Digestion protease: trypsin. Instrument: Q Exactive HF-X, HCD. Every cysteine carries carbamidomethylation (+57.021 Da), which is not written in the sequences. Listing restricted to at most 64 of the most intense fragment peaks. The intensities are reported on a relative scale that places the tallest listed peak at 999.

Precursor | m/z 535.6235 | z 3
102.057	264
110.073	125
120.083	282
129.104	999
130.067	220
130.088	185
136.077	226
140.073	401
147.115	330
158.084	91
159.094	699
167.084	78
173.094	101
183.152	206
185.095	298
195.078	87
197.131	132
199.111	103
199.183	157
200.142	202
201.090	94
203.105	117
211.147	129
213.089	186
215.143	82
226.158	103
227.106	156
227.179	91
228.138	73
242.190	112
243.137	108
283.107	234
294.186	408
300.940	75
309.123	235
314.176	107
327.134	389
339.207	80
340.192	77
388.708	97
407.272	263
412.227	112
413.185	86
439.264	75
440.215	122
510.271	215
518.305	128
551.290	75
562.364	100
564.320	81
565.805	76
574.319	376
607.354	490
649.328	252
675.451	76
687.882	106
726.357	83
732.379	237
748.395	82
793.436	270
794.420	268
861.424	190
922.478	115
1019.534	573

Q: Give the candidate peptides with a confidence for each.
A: ETNLKPEWAELFK
Match confidence: very high
Alternatives: n/a

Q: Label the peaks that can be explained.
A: 102.057 is a1, 120.083 is imm F, 129.104 is y1-H2O, 130.088 is y1-NH3, 147.115 is y1, 159.094 is imm W, 173.094 is AE-CO internal, 199.111 is PE-CO internal, 200.142 is NL-CO internal, 201.090 is AE internal, 203.105 is a2, 213.089 is b2-H2O, 215.143 is EL-CO internal, 226.158 is KP internal, 227.106 is PE internal, 228.138 is NL internal, 242.190 is LK internal, 243.137 is EL internal, 294.186 is y2, 314.176 is AEL internal, 327.134 is b3-H2O, 388.708 is y6-NH3²⁺, 407.272 is y3, 413.185 is PEW internal, 440.215 is b4-H2O, 510.271 is y8²⁺, 518.305 is y4-H2O, 565.805 is y9-NH3²⁺, 574.319 is y9²⁺, 607.354 is y5, 687.882 is y11²⁺, 726.357 is PEWAEL internal, 793.436 is y6, 794.420 is b7-H2O, 922.478 is y7, 1019.534 is y8

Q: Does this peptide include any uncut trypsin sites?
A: No.

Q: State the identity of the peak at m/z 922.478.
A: m/z 922.478: y7, the last 7 residues (EWAELFK), charge 1+.

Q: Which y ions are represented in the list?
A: y1, y2, y3, y5, y6, y7, y8, y9 and y11.

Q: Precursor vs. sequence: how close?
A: The theoretical value, m/z 535.6155, yields a relative error of +15.0 ppm.